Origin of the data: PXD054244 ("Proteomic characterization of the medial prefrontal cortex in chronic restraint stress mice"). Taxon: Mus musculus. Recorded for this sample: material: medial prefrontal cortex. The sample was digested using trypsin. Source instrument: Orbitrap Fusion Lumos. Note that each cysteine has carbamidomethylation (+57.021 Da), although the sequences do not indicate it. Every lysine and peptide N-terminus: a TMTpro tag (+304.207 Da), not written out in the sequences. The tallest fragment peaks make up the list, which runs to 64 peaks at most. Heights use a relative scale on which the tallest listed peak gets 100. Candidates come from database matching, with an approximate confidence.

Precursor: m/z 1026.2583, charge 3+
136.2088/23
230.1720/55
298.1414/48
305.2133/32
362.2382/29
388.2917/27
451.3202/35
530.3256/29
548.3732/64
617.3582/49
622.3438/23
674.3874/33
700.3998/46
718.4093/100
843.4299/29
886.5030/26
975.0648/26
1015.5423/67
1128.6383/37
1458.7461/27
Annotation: 451.3202 y1, 548.3732 y2, 975.0648 y11(2+), 362.2382 b1, 530.3256 b3, 617.3582 b4, 718.4093 b5, 886.5030 b7, 1015.5423 b8, 1128.6383 b9, 700.3998 b5-18, 298.1414 internal PAE, 305.2133 tag ion
First choice: GPASTPAELPWTNIDLKEPK
Est. probability: 90%
Not ruled out: none
Modifications: only the fixed ones
Error: +3.4 ppm
Bond coverage: 9 of 19
Residues whose order the peaks leave open: P2-A3, P6-A7, P10-E18